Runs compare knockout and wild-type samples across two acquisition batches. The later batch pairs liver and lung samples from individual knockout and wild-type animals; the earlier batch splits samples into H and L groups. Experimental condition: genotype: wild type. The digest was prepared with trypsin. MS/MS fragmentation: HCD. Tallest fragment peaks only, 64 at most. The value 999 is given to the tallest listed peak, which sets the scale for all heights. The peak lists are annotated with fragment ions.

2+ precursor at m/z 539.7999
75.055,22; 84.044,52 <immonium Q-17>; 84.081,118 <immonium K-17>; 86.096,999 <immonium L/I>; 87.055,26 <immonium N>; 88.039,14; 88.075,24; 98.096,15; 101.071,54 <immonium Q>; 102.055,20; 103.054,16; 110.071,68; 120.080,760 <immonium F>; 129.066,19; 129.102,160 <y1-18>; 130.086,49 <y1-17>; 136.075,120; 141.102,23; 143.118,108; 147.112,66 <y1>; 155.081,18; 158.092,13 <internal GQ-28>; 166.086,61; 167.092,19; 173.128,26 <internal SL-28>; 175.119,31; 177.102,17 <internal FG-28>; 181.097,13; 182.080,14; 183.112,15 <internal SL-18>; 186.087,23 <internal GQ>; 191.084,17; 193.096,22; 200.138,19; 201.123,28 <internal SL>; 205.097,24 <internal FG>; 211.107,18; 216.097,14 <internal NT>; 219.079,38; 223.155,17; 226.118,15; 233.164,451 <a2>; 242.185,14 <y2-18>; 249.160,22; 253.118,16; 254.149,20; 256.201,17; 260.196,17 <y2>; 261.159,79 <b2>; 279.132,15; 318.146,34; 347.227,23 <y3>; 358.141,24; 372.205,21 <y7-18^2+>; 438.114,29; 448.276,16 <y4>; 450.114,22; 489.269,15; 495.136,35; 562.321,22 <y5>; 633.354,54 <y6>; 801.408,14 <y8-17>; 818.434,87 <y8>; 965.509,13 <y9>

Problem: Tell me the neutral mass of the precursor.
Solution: 1077.585 Da, which is the difference m/z − 1.00728 multiplied by 2.

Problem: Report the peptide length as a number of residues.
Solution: 10 residues long.

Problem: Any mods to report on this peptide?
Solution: Modifications to report: none.

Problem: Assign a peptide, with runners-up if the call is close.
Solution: IFGQANTSLK (almost certain)